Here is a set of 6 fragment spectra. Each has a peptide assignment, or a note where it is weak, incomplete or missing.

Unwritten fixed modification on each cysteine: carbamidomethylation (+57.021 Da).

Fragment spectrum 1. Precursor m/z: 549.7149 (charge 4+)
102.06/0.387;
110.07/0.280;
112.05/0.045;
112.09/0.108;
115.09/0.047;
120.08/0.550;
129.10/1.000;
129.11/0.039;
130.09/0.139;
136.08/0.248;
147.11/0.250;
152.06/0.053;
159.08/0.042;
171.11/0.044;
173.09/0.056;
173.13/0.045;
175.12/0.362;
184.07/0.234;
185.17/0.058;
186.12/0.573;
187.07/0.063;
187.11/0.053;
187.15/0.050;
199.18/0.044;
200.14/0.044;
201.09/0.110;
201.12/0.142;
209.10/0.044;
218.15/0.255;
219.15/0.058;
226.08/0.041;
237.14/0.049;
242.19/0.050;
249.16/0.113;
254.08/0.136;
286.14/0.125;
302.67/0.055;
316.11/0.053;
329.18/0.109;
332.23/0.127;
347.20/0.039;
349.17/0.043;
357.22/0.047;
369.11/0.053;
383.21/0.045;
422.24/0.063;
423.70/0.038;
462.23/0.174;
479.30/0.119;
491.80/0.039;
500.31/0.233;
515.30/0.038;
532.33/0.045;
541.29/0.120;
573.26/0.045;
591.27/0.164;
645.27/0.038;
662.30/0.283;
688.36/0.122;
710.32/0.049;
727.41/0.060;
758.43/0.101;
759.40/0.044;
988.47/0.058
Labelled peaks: y1 (147.11), y2 (218.15), y3 (347.20), y4 (462.23), y5 (591.27), y6 (662.30), y1-H2O (129.10), y1-NH3 (130.09), y2-H2O (200.14), y2-NH3 (201.12), y3-H2O (329.18), y5-H2O (573.26), y6-NH3 (645.27), b8-H3PO4 2+ (423.70), int(AED) (316.11), immonium E (102.06), immonium H (110.07)
Assignment: KHHAESSS[+79.9663]SSDDGEAEDEAK
Confidence in the match: 0.25
Alternative assignments: KHHAES[+79.9663]SSSSDDGEAEDEAK (0.25); KHHAESS[+79.9663]SSSDDGEAEDEAK (0.25); KHHAESSSS[+79.9663]SDDGEAEDEAK (0.05)
Positional isomers that this scan does not fully resolve.

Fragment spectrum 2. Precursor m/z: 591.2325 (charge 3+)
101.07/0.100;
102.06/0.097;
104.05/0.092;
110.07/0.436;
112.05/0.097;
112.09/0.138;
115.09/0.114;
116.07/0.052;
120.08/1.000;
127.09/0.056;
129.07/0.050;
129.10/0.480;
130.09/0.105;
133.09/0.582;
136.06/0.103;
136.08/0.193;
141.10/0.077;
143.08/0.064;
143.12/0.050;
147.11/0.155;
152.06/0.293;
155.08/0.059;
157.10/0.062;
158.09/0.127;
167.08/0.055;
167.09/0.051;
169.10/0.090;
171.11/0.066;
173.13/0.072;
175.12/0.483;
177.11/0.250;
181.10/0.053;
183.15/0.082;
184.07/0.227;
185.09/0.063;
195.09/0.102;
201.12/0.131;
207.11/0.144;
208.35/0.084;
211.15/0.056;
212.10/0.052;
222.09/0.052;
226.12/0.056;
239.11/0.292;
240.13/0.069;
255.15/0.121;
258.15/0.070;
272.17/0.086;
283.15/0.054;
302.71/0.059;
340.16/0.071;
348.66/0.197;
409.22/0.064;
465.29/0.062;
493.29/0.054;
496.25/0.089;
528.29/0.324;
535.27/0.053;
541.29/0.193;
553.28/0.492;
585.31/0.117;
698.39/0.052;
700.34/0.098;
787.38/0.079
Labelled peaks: y1 (175.12), y3 (409.22), y4 (496.25), y5 (553.28), y6 (700.34), y7 (787.38), b2 (239.11), b3 (340.16), y1-NH3 (158.09), y5-H2O (535.27), b4-H2O 2+ (212.10), immonium M (104.05), immonium H (110.07), immonium R-NH3 (112.09), immonium F (120.08)
Assignment: THTTMS[+79.9663]MDSFGSSFR
Confidence in the match: 0.60
Alternative assignments: THTT[+79.9663]MSMDSFGSSFR (0.30)
Positional isomers that this scan does not fully resolve.

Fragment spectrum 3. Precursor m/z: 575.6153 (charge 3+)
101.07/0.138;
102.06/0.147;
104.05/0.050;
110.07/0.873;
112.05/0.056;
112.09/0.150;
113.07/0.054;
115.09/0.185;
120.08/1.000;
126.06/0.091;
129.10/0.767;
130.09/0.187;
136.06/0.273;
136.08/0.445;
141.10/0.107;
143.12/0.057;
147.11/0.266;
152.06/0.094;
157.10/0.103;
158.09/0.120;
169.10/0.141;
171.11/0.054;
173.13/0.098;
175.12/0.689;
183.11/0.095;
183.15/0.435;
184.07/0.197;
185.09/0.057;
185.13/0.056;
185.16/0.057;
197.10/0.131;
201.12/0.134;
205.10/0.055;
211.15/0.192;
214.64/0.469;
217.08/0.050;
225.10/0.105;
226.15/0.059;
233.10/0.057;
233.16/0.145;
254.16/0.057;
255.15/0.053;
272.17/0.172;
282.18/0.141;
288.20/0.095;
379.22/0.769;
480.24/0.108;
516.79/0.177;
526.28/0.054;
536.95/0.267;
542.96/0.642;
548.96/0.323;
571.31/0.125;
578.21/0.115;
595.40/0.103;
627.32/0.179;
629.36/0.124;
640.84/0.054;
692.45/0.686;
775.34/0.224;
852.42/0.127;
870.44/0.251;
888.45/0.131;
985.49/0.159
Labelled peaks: y1 (175.12), y2 (272.17), y3 2+ (214.64), y6 2+ (379.22), y8 2+ (480.24), b2 (217.08), y1-NH3 (158.09), y2-H2O (254.16), y2-NH3 (255.15), y4-NH3 (526.28), y5-NH3 (627.32), y10-H3PO4 2+ (571.31), b8-H3PO4 (870.44), a1 (102.06), parent-H3PO4 3+ (542.96), immonium R-NH3 (112.09)
Assignment: ESLRS[+79.9663]LSDLTDRPR
Confidence in the match: 0.80
Alternative assignments: ESLRSLS[+79.9663]DLTDRPR (0.20)
Positional isomers that this scan does not fully resolve.

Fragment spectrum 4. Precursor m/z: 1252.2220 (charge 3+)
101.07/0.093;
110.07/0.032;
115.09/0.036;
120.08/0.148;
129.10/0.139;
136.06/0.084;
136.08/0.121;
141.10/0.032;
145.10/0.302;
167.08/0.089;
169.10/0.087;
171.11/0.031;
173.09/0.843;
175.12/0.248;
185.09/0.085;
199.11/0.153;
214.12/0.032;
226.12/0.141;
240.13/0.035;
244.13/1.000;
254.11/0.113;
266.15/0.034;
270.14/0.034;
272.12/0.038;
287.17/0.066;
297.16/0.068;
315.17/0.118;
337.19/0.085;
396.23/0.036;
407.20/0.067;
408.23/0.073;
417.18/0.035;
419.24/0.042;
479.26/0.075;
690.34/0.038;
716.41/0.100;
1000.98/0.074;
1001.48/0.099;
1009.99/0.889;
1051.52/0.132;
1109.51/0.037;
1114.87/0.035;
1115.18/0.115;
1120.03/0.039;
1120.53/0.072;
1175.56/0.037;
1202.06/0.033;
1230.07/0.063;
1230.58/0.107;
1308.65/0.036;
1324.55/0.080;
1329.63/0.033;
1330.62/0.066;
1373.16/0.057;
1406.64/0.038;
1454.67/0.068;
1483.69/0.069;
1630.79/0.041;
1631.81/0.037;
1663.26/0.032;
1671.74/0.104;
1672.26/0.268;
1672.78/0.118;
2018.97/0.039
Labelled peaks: y1 (175.12), y13 (1483.69), y18 (2018.97), y18 2+ (1009.99), b2 (173.09), b3 (244.13), b4 (315.17), y18-H2O 2+ (1000.98), y18-NH3 2+ (1001.48), y19-H3PO4 2+ (1051.52), y20-H3PO4 2+ (1120.03), y24-H3PO4 2+ (1329.63), y26-H3PO4 2+ (1454.67), b3-H2O (226.12), b4-H2O (297.16), a2 (145.10), a4 (287.17), int(AP-CO) (141.10), int(PS-H2O) (167.08), int(AP) (169.10), int(PS) (185.09), int(NV) (214.12), int(AAP) (240.13), int(PSS-H2O) (254.11), int(PSS) (272.12), immonium Q (101.07), immonium H (110.07), immonium Y (136.08), y20-H3PO4 2+ iso1 (1120.53)
Assignment: TAAAPSSYYSAQGYHT[+79.9663]PPRGQPSSSLYNVMSNER
Confidence in the match: 0.90
Modifications: phosphorylation on T16
Chemical formula: C158H237N46O57PS
Calculated monoisotopic mass: 3753.6519 Da
Cleavages seen: 6 of 33

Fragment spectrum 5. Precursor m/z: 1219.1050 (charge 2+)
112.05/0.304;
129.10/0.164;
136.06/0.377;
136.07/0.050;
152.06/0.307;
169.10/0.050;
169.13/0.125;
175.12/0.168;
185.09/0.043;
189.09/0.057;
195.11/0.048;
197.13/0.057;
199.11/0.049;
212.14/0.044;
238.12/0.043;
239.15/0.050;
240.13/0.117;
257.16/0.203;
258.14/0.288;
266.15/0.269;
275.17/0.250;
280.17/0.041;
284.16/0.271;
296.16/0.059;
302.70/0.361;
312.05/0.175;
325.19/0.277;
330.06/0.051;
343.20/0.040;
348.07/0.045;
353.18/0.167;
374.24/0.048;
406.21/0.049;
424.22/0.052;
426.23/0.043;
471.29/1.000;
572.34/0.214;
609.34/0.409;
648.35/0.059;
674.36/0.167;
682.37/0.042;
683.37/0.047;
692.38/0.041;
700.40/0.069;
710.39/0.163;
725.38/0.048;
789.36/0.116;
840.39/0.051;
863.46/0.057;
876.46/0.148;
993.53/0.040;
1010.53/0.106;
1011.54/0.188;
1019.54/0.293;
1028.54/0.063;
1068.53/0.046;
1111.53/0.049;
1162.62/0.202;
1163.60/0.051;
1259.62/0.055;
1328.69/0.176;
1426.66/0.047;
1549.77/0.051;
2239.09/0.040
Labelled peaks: y2 (275.17), y3 (374.24), y4 (471.29), y5 (572.34), y6 (700.40), y7 (863.46), y10 (1162.62), y12 (1426.66), y20 2+ (1068.53), b2 (189.09), b8 (725.38), b11 (1011.54), y1-H2O (129.10), y2-H2O (257.16), y2-NH3 (258.14), y6-NH3 (683.37), y12-H3PO4 (1328.69), y20-H3PO4 2+ (1019.54), b3-H2O (284.16), b11-H2O (993.53), int(PPA) (266.15), int(PVQ) (325.19), int(PPAS) (353.18), int(PPASA) (424.22), int(QTPV) (426.23), immonium Y (136.07)
Assignment: TSLPPASAGKTPS[+79.9663]PTTYQTPVQK
Confidence in the match: 0.95
Modifications: phosphorylation on S13
Chemical formula: C104H170N27O38P
Calculated monoisotopic mass: 2436.1938 Da
Cleavages seen: 11 of 22

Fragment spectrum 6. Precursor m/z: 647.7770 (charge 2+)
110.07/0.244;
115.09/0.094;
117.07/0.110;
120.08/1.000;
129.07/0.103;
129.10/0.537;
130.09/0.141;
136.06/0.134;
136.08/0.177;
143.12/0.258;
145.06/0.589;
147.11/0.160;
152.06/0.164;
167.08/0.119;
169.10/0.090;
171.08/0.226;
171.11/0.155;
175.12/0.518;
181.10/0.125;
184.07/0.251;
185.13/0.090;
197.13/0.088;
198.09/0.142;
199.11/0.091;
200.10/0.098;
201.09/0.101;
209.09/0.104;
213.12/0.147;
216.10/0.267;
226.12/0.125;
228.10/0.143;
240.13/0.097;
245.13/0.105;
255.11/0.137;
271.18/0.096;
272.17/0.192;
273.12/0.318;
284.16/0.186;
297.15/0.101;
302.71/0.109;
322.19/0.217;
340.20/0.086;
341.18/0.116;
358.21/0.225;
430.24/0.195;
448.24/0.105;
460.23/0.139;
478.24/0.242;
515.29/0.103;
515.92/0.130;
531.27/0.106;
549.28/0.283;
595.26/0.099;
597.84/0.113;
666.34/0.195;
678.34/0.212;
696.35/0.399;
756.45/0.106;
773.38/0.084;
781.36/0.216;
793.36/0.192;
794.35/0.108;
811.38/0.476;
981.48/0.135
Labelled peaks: y1 (175.12), y2 (322.19), b2 (145.06), b3 (216.10), b4 (273.12), y4-H3PO4 (478.24), y5-H3PO4 (549.28), y6-H3PO4 (696.35), y7-H3PO4 (811.38), y9-H3PO4 (981.48), y11-H2O 2+ (595.26), b3-H2O (198.09), b4-H2O (255.11), a2 (117.07), a4 (245.13), int(GA) (129.07), int(GL-CO) (143.12), int(GL) (171.11), immonium F (120.08)
Assignment: SGAGLDFASS[+79.9663]FR
Confidence in the match: 0.55
Alternative assignments: SGAGLDFAS[+79.9663]SFR (0.45)
Positional isomers that this scan does not fully resolve.

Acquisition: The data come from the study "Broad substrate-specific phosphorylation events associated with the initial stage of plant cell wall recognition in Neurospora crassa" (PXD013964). The material is from Neurospora crassa. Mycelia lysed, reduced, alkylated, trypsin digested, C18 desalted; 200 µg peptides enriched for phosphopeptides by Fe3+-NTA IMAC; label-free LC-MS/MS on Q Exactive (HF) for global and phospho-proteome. Digestion of the proteins employed trypsin.